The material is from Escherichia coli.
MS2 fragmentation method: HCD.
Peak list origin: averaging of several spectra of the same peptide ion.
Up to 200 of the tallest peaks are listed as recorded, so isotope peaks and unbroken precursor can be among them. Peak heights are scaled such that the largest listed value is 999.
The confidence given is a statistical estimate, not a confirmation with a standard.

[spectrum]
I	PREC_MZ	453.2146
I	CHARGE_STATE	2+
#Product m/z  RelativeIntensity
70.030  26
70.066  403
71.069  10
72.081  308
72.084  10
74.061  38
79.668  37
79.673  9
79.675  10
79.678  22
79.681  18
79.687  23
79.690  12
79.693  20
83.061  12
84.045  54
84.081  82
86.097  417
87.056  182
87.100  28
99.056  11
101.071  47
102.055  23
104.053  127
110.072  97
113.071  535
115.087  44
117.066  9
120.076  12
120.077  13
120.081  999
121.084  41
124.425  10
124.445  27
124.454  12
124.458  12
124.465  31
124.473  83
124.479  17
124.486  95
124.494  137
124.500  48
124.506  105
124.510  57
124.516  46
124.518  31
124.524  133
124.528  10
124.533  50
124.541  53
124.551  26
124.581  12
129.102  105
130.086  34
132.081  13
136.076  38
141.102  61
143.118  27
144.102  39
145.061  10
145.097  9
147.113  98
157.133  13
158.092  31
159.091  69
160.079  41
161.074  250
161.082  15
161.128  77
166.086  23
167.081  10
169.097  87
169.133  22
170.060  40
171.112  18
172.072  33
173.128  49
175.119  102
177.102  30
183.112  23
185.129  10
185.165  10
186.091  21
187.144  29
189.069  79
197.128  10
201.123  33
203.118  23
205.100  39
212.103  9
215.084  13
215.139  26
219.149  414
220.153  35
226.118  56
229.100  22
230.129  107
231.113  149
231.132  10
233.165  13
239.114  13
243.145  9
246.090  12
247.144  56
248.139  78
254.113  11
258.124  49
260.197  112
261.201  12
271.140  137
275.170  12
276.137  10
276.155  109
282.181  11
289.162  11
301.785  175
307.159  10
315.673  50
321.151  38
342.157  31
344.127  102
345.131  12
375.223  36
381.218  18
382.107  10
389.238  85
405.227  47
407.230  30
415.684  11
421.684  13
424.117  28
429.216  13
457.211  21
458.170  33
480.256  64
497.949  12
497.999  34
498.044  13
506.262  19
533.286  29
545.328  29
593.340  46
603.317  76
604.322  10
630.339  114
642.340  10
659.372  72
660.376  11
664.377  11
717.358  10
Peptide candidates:
1) GMNPMDLK: 99%
Modified residues: none | Molecular formula: C37H64N10O12S2 | Calculated mass: 904.4147 Da | Bond coverage: 6 of 7 | Organism: Escherichia coli | Order not fixed by the main ion series: G1-M2
Annotated peaks: 147.113 (y1) | 260.197 (y2) | 375.223 (y3) | 506.262 (y4) | 603.317 (y5) | 717.358 (y6) | 189.069 (b2) | 129.102 (y1-H2O) | 130.086 (y1-NH3) | 161.074 (a2) | 70.066 (immonium P) | 84.081 (immonium K-NH3) | 86.097 (immonium L/I) | 87.056 (immonium N) | 104.053 (immonium M) | 71.069 (immonium P isotope) | 87.100 (immonium L/I isotope) | 261.201 (y2 isotope) | 604.322 (y5 isotope)